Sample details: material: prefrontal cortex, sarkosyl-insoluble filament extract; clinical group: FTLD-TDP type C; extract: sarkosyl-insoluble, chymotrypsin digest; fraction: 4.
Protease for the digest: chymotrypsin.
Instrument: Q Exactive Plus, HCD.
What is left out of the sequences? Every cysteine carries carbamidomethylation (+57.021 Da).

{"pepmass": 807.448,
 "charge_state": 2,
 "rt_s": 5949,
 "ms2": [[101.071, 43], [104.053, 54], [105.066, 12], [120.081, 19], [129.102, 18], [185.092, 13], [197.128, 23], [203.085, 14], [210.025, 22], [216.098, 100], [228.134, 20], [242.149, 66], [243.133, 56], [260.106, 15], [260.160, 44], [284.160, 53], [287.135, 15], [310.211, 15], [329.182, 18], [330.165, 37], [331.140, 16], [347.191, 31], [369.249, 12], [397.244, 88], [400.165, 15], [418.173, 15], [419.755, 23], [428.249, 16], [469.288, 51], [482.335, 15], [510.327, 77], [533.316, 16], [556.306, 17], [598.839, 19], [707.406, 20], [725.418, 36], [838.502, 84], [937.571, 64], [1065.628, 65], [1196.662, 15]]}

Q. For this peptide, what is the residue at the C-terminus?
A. L/I = leucine or isoleucine.

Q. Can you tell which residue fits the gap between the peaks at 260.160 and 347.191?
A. Gap: 87.031 | Match: serine (S) | Residue mass: 87.032

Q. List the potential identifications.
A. SPVLISQLVQMASQL, probability 0.99

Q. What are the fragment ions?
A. 260.160 y(2) | 347.191 y(3) | 185.092 b(2) | 284.160 b(3) | 397.244 b(4) | 510.327 b(5) | 725.418 b(7) | 838.502 b(8) | 937.571 b(9) | 1065.628 b(10) | 1196.662 b(11) | 242.149 y(2)-H2O | 243.133 y(2)-NH3 | 329.182 y(3)-H2O | 330.165 y(3)-NH3 | 707.406 b(7)-H2O | 369.249 a(4) | 482.335 a(5) | 197.128 PV internal | 203.085 MA internal | 216.098 SQ internal | 228.134 VQ internal | 260.106 QM internal | 287.135 ASQ internal | 310.211 PVL internal | 418.173 QMAS internal | 428.249 SQLV internal | 101.071 imm Q | 104.053 imm M

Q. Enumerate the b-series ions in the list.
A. b2, b3, b4, b5, b7, b8, b9, b10 and b11.

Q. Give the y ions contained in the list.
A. y2 and y3.

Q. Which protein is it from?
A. Protein transport protein Sec16A (SEC16A, O15027), residues 1841 to 1855.